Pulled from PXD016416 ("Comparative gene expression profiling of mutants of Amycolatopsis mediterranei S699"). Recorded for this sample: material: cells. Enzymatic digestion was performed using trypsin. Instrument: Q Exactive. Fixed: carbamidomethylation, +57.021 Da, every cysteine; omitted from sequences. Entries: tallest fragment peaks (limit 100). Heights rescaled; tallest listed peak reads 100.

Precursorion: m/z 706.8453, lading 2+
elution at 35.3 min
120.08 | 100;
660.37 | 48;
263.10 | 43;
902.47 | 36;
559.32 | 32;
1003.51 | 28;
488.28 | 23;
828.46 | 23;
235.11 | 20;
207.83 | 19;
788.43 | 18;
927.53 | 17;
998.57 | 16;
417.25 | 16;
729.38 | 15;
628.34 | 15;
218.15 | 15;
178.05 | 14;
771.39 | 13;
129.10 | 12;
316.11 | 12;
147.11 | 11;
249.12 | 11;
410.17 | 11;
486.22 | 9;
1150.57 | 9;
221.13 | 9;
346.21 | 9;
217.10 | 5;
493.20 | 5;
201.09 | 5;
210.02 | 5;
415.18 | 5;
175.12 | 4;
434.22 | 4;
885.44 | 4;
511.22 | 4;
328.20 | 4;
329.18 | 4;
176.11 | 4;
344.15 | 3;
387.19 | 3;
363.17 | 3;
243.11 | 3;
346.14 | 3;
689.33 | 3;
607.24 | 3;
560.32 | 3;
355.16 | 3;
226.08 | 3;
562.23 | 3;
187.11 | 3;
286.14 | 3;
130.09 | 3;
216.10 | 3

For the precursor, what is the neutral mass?
Computed: 1411.676 Da. Method: (m/z − 1.00728) × 2.

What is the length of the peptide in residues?
Residue count: 13.

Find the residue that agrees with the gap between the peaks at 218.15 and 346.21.
The residue matching the gap of 128.06 is glutamine (Q), residue mass 128.06.

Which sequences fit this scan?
{"FDFTNQTAAAQAK": "99%"}

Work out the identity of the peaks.
147.11 y1, 218.15 y2, 346.21 y3, 417.25 y4, 488.28 y5, 559.32 y6, 660.37 y7, 788.43 y8, 902.47 y9, 1003.51 y10, 263.10 b2, 410.17 b3, 511.22 b4, 129.10 y1-H2O, 130.09 y1-NH3, 328.20 y3-H2O, 329.18 y3-NH3, 771.39 y8-NH3, 885.44 y9-NH3, 493.20 b4-H2O, 235.11 a2, 216.10 internal TN, 221.13 internal FT-CO, 243.11 internal NQ, 249.12 internal FT, 363.17 internal FTN, 120.08 Imm-F
Probably co-isolated: AEDVAVVTPEQVR/2 at m/z 706.87, with 175.12 y1, 201.09 b2, 316.11 b3, 415.18 b4, 486.22 b5, 628.34 y5, 828.46 y7, 998.57 y9